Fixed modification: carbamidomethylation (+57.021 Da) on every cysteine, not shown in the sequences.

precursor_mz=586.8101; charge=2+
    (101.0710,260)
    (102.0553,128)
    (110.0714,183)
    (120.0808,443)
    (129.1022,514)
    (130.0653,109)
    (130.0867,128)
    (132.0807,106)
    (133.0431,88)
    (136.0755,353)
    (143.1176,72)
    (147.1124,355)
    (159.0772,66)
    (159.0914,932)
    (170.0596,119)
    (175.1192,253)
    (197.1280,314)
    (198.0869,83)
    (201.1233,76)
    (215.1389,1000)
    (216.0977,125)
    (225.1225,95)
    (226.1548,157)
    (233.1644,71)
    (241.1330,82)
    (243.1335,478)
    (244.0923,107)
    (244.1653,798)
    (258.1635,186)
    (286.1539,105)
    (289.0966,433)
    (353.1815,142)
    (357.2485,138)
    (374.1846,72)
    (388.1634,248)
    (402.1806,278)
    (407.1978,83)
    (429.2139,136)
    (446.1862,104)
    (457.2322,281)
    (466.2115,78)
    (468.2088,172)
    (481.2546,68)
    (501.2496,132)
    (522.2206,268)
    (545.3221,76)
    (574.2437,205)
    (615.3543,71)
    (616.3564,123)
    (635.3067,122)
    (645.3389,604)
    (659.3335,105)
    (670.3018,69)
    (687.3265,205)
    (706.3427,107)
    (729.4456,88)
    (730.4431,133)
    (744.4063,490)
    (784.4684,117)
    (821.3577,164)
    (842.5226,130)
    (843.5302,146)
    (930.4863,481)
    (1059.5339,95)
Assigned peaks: y1 (147.1124), y2 (244.1653), y3 (357.2485), y5 (645.3389), y6 (744.4063), y7 (930.4863), y8 (1059.5339), b2 (243.1335), b3 (429.2139), y1-H2O (129.1022), y1-NH3 (130.0867), y2-H2O (226.1548), y7-NH3^2+ (457.2322), b2-H2O (225.1225), b5-H2O (670.3018), a2 (215.1389), internal WV (286.1539), internal CQ (289.0966), internal VCQ (388.1634), internal CQI (402.1806), internal WVC (446.1862), internal VCQI (501.2496), internal WVCQ (574.2437), Imm-Q (101.0710), Imm-E (102.0553), Imm-C(cam) (133.0431), Imm-W (159.0914)
Possible peptides:
1. LEWVCQIPK (99%)
Precursor mass error: -0.3 ppm
Explained intensity: 63%
Bonds covered: 7 of 8
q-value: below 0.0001
Taxon: Mus musculus
Precursor neutral mass: 1171.606 Da

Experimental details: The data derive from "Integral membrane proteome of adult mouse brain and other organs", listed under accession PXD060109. Sample species: Mus musculus. Sample conditions: genotype: wild type; material: intestine; extract: integral membrane fraction (carbonate-extracted); time: adult. Digestion of the proteins employed trypsin.